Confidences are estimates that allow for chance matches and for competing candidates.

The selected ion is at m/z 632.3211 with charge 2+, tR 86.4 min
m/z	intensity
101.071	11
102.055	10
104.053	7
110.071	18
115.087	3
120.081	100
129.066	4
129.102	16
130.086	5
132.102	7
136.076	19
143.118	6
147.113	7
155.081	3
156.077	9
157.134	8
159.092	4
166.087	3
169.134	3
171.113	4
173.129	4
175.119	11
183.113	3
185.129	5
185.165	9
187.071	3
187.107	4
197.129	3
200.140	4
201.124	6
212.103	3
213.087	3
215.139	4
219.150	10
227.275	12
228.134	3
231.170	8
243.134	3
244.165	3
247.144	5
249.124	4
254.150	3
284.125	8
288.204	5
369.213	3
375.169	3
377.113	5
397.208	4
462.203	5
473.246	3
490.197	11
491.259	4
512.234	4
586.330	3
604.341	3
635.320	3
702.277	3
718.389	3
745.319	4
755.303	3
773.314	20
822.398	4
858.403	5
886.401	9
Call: DM(+15.99)GGLPDALFVI
ID confidence: confident
PTMs: oxidation on M2 | Monoisotopic mass: 1262.6217 Da | Intensity explained: 43% | Peptide ends: one end was not made by the enzyme
Fragment matches: 132.10 y1+ | 231.17 y2+ | 377.11 b4+ | 490.20 b5+ | 702.28 b7+ | 773.31 b8+ | 886.40 b9+ | 755.30 b8-H2O+ | 822.40 b9-CH4SO+ | 462.20 a5+ | 745.32 a8+ | 858.40 a9+ | 228.13 internal GGL | 284.13 internal PDA | 375.17 internal M(+15.99)GGL | 397.21 internal LPDA | 104.05 imm(M) | 120.08 imm(F)

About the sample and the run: Cleaved with trypsin. Dissociation method: HCD.